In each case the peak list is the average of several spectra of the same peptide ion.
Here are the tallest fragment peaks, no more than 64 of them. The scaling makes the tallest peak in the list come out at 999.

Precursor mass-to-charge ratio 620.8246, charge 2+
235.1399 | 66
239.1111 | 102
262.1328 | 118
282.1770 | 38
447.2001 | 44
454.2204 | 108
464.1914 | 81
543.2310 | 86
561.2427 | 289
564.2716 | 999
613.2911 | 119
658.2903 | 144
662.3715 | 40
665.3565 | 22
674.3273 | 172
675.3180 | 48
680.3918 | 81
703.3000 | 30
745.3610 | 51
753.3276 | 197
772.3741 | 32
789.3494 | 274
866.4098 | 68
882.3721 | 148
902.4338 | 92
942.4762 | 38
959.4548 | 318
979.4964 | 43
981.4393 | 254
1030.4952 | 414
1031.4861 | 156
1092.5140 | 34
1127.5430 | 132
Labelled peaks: 262.1328 (y2+), 282.1770 (b3+), 454.2204 (internal-PAGLD), 464.1914 (y4+), 543.2310 (y5-H2O+), 561.2427 (y5+), 564.2716 (y11++), 662.3715 (b7-H2O+), 674.3273 (y6+), 680.3918 (b7+), 789.3494 (y7+), 902.4338 (y8+), 959.4548 (y9+), 979.4964 (b10+), 1030.4952 (y10+), 1031.4861 (y10+ isotope), 1127.5430 (y11+)
Best hit: IPAGLDLPSDDK [firm, 99%]
Modified residues: none; Calculated mass: 1239.6347 Da; Bonds covered: 9 of 11; Stretches of unproven order: S9-D10, D11-K12

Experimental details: Source species: Zea mays. For these spectra the fragmentation method was CID.